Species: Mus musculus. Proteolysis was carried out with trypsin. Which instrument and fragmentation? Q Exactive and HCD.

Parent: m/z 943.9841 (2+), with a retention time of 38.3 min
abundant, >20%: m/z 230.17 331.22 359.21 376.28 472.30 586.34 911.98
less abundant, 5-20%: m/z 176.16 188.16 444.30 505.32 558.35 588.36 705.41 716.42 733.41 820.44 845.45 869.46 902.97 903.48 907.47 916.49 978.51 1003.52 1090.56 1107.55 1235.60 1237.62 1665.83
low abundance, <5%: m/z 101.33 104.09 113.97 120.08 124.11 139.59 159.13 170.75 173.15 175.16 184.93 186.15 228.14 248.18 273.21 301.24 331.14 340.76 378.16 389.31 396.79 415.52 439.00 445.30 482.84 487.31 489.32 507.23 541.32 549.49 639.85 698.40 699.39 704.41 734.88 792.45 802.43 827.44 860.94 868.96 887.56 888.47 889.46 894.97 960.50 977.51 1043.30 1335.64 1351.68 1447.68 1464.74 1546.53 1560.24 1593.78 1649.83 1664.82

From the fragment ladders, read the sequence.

Precursor m/z 943.9841, charge 2+, neutral mass 1885.954 Da.

Reading from the N-terminal end, the b series starts at a proton (1.007):
b1 359.21: +358.20 = E with the terminal +229.16
b2 472.30: +113.09 = L/I
b3 586.34: +114.04 = N
b4 733.41: +147.07 = F
b5 820.44: +87.03 = S
b6 907.47: +87.03 = S
b7 978.51: +71.04 = A
b8 1107.55: +129.04 = E
b9 1235.60: +128.05 = Q
Step from the last b ion to MH+ less water: 633.35 = a stretch of undetermined residues

Result: [TMT6plex]-ELNFSSAEQ<633.35>, incomplete where a mass is shown. Leu and Ile weigh the same, so both are written L.

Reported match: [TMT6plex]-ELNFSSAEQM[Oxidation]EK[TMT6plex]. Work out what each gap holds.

Gap 633.35 -> M[Oxidation]EK[TMT6plex] (633.336)
The whole peptide comes to 1885.950 Da, against 1885.954 measured.

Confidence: near certain
Fragment annotation:
* 120.08 = immonium F
* 228.14 = internal-LN
* 230.17 = whole tag
* 331.22 = a1
* 359.21 = b1
* 376.28 = y1
* 444.30 = a2
* 472.30 = b2
* 487.31 = y2-H2O
* 505.32 = y2
* 558.35 = a3
* 586.34 = b3
* 588.36 = y3-CH4SO
* 705.41 = a4
* 716.42 = y4-CH4SO
* 733.41 = b4
* 792.45 = a5
* 802.43 = b5-H2O
* 820.44 = b5
* 845.45 = y5-CH4SO
* 889.46 = b6-H2O
* 907.47 = b6
* 911.98 = precursor-CH4SO^2+
* 916.49 = y6-CH4SO
* 960.50 = b7-H2O
* 978.51 = b7
* 1003.52 = y7-CH4SO
* 1090.56 = y8-CH4SO
* 1107.55 = b8
* 1235.60 = b9
* 1447.68 = b11-CH4SO